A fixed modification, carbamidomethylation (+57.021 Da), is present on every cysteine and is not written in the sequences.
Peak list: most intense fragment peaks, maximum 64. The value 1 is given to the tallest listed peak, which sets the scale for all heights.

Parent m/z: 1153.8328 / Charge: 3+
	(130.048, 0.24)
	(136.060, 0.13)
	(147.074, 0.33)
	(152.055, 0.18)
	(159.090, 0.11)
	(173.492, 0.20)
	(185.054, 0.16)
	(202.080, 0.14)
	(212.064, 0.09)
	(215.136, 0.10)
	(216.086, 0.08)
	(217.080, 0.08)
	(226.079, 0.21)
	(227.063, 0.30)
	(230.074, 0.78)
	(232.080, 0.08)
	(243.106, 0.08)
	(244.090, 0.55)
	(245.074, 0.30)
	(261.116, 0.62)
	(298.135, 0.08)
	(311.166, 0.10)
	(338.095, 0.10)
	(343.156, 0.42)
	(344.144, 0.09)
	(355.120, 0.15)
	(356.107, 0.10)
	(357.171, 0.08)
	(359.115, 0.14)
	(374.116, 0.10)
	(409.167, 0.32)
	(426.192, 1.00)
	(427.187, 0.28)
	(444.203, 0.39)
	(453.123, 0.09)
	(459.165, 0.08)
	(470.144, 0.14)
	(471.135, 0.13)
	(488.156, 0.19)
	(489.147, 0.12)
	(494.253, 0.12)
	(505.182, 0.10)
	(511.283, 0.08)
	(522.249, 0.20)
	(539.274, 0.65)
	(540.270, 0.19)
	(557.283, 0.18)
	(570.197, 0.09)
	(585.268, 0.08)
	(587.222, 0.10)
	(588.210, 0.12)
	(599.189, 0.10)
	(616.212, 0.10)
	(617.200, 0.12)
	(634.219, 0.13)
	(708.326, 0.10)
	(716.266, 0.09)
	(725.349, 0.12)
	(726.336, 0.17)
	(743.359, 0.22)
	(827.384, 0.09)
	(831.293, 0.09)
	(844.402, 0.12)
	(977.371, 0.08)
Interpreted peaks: no ion series assigned
Putative IDs: unidentified
Neutral mass: 3458.477 Da

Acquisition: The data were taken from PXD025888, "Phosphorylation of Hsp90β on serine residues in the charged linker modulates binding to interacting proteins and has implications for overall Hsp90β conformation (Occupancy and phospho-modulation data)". The sample analysed here came from Homo sapiens. MS/MS acquired on Orbitrap Fusion.